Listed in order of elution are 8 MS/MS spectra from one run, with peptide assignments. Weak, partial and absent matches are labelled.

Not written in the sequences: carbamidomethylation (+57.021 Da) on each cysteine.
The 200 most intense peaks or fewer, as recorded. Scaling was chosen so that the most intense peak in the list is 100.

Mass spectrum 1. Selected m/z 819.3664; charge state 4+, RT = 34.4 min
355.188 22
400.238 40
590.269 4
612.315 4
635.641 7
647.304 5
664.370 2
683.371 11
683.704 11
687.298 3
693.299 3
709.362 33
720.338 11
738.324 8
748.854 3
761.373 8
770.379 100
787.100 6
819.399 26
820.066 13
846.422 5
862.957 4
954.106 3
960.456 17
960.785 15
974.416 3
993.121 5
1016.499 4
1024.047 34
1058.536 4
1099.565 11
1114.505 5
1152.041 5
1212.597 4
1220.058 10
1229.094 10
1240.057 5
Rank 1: [Acetyl]-AGQPGHMPHGGSSNNLCHT[Phospho]LGPVHPPDPQR, 25%; alternatively [Acetyl]-AGQPGHMPHGGS[Phospho]SNNLCHTLGPVHPPDPQR, 15%; alternatively [Acetyl]-AGQPGHMPHGGSS[Phospho]NNLCHTLGPVHPPDPQR, 15%
Same sequence; the site is what is uncertain.
Measured neutral mass: 3273.436 Da
Fragment assignments (first sequence):
y6++	355.188
y3	400.238
b6	590.269
y5	612.315
y6	709.362
y7	846.422
y10	1099.565
y22-H2O++	1220.058

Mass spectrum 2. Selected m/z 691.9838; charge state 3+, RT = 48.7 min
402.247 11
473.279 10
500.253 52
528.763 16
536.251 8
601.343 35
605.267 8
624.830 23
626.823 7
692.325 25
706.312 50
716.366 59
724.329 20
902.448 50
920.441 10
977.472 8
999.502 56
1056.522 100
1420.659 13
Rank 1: S[Phospho]PPGSGASTPVGPWDQAVQR, 60%; alternatively SPPGSGAST[Phospho]PVGPWDQAVQR, 10%; alternatively SPPGS[Phospho]GASTPVGPWDQAVQR, 10%; alternatively SPPGSGAS[Phospho]TPVGPWDQAVQR, 5%
Same sequence; the site is what is uncertain.
Source protein: Protein phosphatase Slingshot homolog 3 (SSH3, Q8TE77)
Measured neutral mass: 2072.930 Da
Fragment assignments (first sequence):
y3	402.247
y4	473.279
y8++	500.253
y9++	528.763
b7-H3PO4	536.251
y5	601.343
y11++	626.823
y6	716.366
b9-H3PO4	724.329
y7	902.448
b11-H3PO4	920.441
b12-H3PO4	977.472
y8	999.502
y9	1056.522

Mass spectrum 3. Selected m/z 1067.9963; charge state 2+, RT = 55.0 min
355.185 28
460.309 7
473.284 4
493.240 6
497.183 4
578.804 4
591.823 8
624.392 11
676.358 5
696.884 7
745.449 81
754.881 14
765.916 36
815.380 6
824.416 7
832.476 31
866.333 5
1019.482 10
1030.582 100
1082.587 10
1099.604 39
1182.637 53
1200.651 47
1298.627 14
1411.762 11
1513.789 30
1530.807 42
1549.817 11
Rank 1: TATVSS[Phospho]PLTS[Phospho]PTSPSTLSLK, 35%; alternatively TATVS[Phospho]SPLTS[Phospho]PTSPSTLSLK, 35%; alternatively TAT[Phospho]VSSPLTS[Phospho]PTSPSTLSLK, 15%; alternatively T[Phospho]ATVSSPLTS[Phospho]PTSPSTLSLK, 5%
Same sequence; the site is what is uncertain.
Source protein: Bridging integrator 2 (BIN2, Q9UBW5)
Measured neutral mass: 2133.978 Da
Fragment assignments (first sequence):
y4	460.309
y7	745.449
y14++	754.881
y8	832.476
y10	1030.582
y11-H3PO4	1099.604
y12-H3PO4	1200.651
y12	1298.627

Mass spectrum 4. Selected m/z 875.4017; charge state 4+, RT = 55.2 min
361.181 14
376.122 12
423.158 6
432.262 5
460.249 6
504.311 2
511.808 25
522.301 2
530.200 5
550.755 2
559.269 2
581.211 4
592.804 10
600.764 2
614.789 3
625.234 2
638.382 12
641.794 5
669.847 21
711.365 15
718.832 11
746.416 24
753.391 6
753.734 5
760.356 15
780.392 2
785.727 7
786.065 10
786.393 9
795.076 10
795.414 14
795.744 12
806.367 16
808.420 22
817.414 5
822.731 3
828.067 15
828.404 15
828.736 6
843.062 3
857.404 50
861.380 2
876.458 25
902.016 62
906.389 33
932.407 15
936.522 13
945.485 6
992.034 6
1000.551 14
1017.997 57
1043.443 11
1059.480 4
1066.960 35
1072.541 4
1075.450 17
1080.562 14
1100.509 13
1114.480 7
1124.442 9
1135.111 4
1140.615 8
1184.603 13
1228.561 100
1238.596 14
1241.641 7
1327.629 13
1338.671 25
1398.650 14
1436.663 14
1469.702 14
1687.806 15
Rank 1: AFAAVPTSHPPEDAPAQPPT[Phospho]PGPAAS[Phospho]PEQLSFR, 85%
Modifications: phosphorylation on T20 and phosphorylation on S26
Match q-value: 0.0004
Source protein: Protein scribble homolog (SCRIB, Q14160)
Measured neutral mass: 3497.578 Da
Fragment assignments:
b4	361.181
int. PPT[Phospho]	376.122
a5	432.262
b5	460.249
y4	522.301
int. PPT[Phospho]PG	530.200
y11-H3PO4++	592.804
y11++	641.794
y13-H3PO4++	669.847
y13++	718.832
y14-H3PO4++	760.356
b16++	780.392
y16-H3PO4++	857.404
y16++	906.389
y8-H3PO4	945.485
y8	1043.443
b22-NH3++	1100.509
y9	1114.480
y11-H3PO4	1184.603
b25++	1228.561
y12-H3PO4	1241.641
y13-H3PO4	1338.671
y13	1436.663
b17	1687.806

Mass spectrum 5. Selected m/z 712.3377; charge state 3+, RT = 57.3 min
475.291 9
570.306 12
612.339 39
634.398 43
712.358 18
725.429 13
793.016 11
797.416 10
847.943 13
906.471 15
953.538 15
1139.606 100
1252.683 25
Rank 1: VQDTS[Phospho]NTGLGEDIIHQLSK, 60%; alternatively VQDTSNT[Phospho]GLGEDIIHQLSK, 20%; alternatively VQDT[Phospho]SNTGLGEDIIHQLSK, 5%
Same sequence; the site is what is uncertain.
Source protein: WD repeat-containing protein 75 (WDR75, Q8IWA0)
Measured neutral mass: 2133.991 Da
Fragment assignments (first sequence):
y4	475.291
y10++	570.306
y5	612.339
y6	725.429
y15-H3PO4++	797.416
y16-H3PO4++	847.943
y8	953.538
y10	1139.606
y11	1252.683

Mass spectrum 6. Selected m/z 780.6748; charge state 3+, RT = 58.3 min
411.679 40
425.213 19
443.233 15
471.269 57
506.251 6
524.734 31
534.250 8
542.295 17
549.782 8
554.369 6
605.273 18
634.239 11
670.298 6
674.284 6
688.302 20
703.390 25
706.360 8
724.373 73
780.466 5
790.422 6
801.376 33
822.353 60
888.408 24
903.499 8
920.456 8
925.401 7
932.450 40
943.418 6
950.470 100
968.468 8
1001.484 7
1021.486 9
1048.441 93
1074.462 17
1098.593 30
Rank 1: SAMDSPVPASMFAPEPSS[Phospho]PGAAR, 75%; alternatively SAMDSPVPASMFAPEPS[Phospho]SPGAAR, 10%
Same sequence; the site is what is uncertain.
Source protein: GTP-binding protein 1 (GTPBP1, O00178)
Measured neutral mass: 2339.003 Da
Fragment assignments (first sequence):
y8++	411.679
y5	471.269
y10++	524.734
int. PASMFA	605.273
b7-H2O	670.298
b7	688.302
y8-H3PO4	724.373
y8	822.353
b10-H2O	925.401
b10	943.418
y10-H3PO4	950.470
y10	1048.441
b11	1074.462

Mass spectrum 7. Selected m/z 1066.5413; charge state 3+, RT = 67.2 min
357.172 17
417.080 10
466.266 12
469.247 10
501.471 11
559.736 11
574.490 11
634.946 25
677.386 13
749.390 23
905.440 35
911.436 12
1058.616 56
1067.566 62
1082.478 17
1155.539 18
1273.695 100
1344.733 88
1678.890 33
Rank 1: LQEQHLSS[Phospho]PQGVQLDIASQSLDQEILLK, 50%; alternatively LQEQHLS[Phospho]SPQGVQLDIASQSLDQEILLK, 10%
Same sequence; the site is what is uncertain.
Measured neutral mass: 3196.602 Da
Fragment assignments (first sequence):
b6	749.390
b8-H3PO4	905.440
y9	1058.616
b9-H2O	1082.478
y11	1273.695
y12	1344.733

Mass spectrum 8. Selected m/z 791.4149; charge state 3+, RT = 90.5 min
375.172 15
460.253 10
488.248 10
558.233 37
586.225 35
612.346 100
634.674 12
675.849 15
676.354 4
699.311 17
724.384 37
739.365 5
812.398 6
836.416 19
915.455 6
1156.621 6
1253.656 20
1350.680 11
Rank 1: [Gln->pyro-Glu]-QPS[Phospho]PLLLLPPPAGLTSDPGPSVR, 90%
Modifications: cyclisation to pyroglutamate on the N-terminus and phosphorylation on S3
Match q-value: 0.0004
Source protein: Protein capicua homolog (CIC, Q96RK0)
Measured neutral mass: 2371.223 Da
Fragment assignments:
b4-H3PO4	375.172
b5-H3PO4	488.248
a5	558.233
b5	586.225
y6	612.346
y14++	675.849
y14++ M+1	676.354
b6	699.311
y15++	724.384
b7	812.398
y9	915.455
y13	1253.656
y14	1350.680

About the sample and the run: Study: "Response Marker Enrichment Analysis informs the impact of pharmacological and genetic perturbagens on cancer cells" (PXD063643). Origin (species): Homo sapiens. Conditions of this sample: strain: MV4-11; material: acute myeloid leukaemia cell line cells; health: acute myeloid leukaemia; treatment: cytarabine; dose: 2 µM; time: 24 h; extract: phosphopeptide enrichment (TiO2). Peptides were produced with trypsin as the protease. Acquired on Q Exactive.